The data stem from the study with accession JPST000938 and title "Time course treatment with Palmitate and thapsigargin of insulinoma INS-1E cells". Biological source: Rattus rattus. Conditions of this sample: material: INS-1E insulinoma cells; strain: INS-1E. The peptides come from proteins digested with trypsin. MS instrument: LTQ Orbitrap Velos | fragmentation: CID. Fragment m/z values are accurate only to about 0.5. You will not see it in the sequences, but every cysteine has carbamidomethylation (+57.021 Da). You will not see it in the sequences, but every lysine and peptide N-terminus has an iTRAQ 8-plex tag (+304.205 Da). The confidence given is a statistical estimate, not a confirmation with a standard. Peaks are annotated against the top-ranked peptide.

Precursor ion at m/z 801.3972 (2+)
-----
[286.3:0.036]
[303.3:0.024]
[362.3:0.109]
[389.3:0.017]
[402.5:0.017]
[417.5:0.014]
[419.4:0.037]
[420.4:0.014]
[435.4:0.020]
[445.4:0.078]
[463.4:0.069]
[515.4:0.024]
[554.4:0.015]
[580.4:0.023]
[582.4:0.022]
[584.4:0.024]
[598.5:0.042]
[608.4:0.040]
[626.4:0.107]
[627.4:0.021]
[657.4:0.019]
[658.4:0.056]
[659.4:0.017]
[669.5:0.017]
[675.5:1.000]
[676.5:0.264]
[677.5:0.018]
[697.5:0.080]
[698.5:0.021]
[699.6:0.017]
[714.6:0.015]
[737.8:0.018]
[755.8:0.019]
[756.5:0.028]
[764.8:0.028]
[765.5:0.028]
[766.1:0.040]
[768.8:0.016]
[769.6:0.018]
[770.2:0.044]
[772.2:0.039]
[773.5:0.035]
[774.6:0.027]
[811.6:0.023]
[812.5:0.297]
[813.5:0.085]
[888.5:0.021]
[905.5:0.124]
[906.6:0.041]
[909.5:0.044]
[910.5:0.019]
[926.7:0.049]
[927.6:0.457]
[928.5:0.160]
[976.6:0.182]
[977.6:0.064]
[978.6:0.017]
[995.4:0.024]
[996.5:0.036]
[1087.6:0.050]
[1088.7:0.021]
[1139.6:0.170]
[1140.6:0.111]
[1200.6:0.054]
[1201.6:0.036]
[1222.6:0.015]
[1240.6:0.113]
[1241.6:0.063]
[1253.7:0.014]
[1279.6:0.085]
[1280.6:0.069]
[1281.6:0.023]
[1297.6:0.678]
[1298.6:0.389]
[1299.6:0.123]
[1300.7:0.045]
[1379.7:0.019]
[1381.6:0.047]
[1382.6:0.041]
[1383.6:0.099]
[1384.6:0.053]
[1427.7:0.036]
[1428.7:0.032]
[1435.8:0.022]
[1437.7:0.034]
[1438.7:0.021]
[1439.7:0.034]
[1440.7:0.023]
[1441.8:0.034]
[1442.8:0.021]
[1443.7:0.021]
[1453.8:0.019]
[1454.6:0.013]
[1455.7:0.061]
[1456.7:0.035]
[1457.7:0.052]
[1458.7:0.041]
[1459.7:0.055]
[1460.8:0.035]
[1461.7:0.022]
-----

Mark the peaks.
y5+ 675.5 | b6+ 927.6 | b5+ 812.5 | y5+ isotope 676.5 | y8+ 976.6 | y9+ 1139.6 | b6+ isotope 928.5 | y7+ 905.5 | y10+ 1240.6 | y9+ isotope 1140.6 | b1+ 362.3 | b3+ 626.4 | b5+ isotope 813.5 | b4+ 697.5 | b2-H2O+ 445.4 | b2+ 463.4 | y8+ isotope 977.6 | y10+ isotope 1241.6 | y5-NH3+ 658.4 | b8+ 1200.6 | b7+ 1087.6 | b6-H2O+ 909.5 | a3+ 598.5 | y7+ isotope 906.6 | b3-H2O+ 608.4 | b10+ 1427.7 | b8+ isotope 1201.6 | y2-NH3+ 286.3 | b10+ isotope 1428.7 | y4+ 515.4 | y2+ 303.3 | y7-NH3+ 888.5 | b4+ isotope 698.5 | b3+ isotope 627.4 | b7+ isotope 1088.7 | b6-H2O+ isotope 910.5 | y5-NH3+ isotope 659.4

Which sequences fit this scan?
GTYADDCLVQR - 0.99

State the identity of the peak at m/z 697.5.
What appears at m/z 697.5 is b4+, namely the first 4 residues (GTYA), charge 1+.

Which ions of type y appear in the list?
y2, y4, y5, y7, y8, y9 and y10.